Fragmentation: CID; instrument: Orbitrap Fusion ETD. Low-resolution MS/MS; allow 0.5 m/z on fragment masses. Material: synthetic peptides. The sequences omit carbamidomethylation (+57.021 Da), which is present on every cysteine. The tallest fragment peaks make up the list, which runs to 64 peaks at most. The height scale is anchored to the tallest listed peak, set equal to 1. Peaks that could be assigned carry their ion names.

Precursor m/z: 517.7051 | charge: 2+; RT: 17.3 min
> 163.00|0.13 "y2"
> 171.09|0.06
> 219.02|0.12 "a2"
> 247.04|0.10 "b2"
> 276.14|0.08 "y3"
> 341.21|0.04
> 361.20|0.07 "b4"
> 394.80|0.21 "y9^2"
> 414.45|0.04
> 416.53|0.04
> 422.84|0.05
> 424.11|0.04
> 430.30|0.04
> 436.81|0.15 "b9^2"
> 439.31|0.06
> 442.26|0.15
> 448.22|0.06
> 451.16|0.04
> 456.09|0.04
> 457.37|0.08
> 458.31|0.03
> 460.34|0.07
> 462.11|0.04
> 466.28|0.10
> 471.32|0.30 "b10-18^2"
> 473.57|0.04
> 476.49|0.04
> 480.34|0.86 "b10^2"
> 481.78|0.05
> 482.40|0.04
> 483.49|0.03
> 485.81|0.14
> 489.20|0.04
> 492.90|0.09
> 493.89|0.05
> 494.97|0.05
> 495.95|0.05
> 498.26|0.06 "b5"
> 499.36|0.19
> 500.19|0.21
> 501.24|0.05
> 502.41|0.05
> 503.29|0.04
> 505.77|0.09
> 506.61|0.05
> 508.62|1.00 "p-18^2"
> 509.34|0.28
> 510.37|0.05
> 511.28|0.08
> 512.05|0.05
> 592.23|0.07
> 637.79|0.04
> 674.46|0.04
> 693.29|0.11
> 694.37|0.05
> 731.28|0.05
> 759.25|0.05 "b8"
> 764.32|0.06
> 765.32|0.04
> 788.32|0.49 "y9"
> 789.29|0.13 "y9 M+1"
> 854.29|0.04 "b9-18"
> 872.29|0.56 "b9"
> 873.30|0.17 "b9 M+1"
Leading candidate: DMGGHM(+15.99)GGLSG (firm)
Elemental formula: C39H63N13O16S2; Monoisotopic mass: 1033.3957 Da; Error: -0.1 ppm; Bonds covered: 6 of 10; Precursor neutral mass: 1033.396 Da; Cleavage: one end was not made by the enzyme; Residues whose order the peaks leave open: D1-M2, M6-G8